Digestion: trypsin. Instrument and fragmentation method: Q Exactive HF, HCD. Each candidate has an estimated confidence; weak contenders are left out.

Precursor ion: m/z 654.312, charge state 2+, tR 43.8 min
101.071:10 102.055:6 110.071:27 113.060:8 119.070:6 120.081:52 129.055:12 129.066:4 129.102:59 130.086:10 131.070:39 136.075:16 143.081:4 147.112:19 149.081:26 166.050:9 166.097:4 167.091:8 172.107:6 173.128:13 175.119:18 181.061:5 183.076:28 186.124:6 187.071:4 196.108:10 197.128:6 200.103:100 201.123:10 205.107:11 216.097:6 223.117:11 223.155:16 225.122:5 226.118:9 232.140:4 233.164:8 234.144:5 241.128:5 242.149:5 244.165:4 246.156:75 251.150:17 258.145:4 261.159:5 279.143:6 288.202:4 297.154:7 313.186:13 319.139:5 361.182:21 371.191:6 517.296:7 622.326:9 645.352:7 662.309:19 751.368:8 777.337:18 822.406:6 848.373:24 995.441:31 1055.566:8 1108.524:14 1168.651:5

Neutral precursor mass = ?
It is 1306.609 Da, since (m/z − 1.00728) × 2 gives that value.

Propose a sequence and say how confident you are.
AQIFAN[Deamidated]SVDN[Deamidated]AR
Certainty: 0.99

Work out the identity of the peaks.
m/z 175.12: y1
m/z 246.16: y2
m/z 361.18: y3
m/z 662.31: y6
m/z 777.34: y7
m/z 848.37: y8
m/z 995.44: y9
m/z 1108.52: y10
m/z 200.10: b2
m/z 313.19: b3
m/z 183.08: b2-NH3
m/z 172.11: a2
m/z 187.07: int(AN[Deamidated])
m/z 233.16: int(IF-CO)
m/z 242.15: int(QI)
m/z 261.16: int(IF)
m/z 101.07: imm. Q
m/z 120.08: imm. F

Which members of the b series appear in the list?
b2 and b3.

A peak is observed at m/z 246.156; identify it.
The ion y2 gives the peak at m/z 246.156; it corresponds to the last 2 residues (AR), charge 1+.

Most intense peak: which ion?
The ion b2 accounts for m/z 200.103: the first 2 residues (AQ), charge 1+.